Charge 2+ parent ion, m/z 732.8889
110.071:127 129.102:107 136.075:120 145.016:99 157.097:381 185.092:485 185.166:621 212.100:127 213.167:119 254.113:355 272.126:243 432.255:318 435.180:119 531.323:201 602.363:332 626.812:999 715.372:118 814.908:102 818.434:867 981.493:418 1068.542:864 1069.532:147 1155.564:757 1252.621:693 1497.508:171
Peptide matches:
1) LVPSSYSEAVASVR [firm, 99%]
Chemical formula: C64H105N17O22
Intensity explained: 86%
Bonds covered: 8 of 13
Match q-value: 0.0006
Protein: Isoform XA of Plasma membrane calcium-transporting ATPase 4 (Atp2b4, Q64542-2)
Annotated peaks: {"136.08": "immonium Y", "157.10": "int PS-CO", "185.09": "int PS", "185.17": "a2", "254.11": "int PSS-H2O", "272.13": "int PSS", "432.26": "y4", "531.32": "y5", "602.36": "y6", "626.81": "y12^2+", "818.43": "y8", "981.49": "y9", "1068.54": "y10", "1155.56": "y11", "1252.62": "y12"}

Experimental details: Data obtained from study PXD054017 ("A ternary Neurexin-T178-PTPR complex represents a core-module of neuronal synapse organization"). The study covers Mus musculus and Rattus norvegicus. The digest was prepared with trypsin.